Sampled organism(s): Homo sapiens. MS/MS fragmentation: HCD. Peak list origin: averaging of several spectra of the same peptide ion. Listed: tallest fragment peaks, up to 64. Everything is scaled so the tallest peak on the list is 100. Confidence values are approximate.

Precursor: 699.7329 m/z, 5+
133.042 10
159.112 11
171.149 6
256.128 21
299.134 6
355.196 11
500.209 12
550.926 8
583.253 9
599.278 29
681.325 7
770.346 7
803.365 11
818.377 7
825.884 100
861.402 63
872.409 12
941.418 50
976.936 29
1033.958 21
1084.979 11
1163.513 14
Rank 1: VSSVPSNSNVVVGTTNAC[Carbamidomethyl]APSARVGVC[Carbamidomethyl]GGSC[Carbamidomethyl]KRC[Carbamidomethyl]
Confidence: possible, 60%
Other contenders: another sequence or form (possible, 40%)
Peaks accounted for: 825.884 -> y15++, 550.926 -> y15+++, 861.402 -> y16++, 941.418 -> y17++, 976.936 -> y18++, 1033.958 -> y19++, 1163.513 -> y22++, 872.409 -> b9, 256.128 -> b3-H2O, 355.196 -> b4-H2O, 159.112 -> a2, 299.134 -> internal PSN, 500.209 -> internal PSNSN, 599.278 -> internal PSNSNV, 133.042 -> immonium C(cam)